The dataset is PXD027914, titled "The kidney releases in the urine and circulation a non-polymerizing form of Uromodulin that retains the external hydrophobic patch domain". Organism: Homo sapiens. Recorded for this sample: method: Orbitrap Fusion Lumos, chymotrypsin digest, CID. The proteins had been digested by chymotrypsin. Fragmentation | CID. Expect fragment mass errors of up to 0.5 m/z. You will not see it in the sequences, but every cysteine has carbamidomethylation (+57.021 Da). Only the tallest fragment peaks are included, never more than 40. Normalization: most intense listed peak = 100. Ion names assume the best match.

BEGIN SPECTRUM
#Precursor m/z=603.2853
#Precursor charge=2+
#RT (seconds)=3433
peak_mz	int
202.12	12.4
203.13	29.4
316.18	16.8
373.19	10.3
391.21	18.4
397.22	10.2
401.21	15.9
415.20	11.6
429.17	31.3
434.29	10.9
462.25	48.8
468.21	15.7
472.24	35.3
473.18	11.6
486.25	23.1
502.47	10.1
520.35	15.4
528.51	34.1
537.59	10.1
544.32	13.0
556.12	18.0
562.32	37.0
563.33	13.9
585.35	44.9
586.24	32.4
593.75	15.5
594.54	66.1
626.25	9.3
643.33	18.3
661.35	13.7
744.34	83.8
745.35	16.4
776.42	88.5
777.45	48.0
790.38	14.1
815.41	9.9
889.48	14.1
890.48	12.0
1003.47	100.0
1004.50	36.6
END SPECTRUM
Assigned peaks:
* 203.13 = y2
* 373.19 = b3-H2O
* 391.21 = b3
* 434.29 = a4
* 462.25 = b4
* 594.54 = prec-H2O++
* 744.34 = y8
* 745.35 = y8 isotope
* 790.38 = b7
* 815.41 = y9
* 1003.47 = b10
* 1004.50 = b10 isotope
Match: NLYAPCAGGVPS [probable]
Calculated monoisotopic mass: 1204.5547 Da; Mass error: +1.2 ppm; Matched intensity: 41%; Bond coverage: 4 of 11; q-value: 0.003; Species: Homo sapiens; Neutral mass: 1204.556 Da; Specificity: one end was not made by the enzyme; Order not fixed by the main ion series: N1-Y3, P5-A7, G8-V10, P11-S12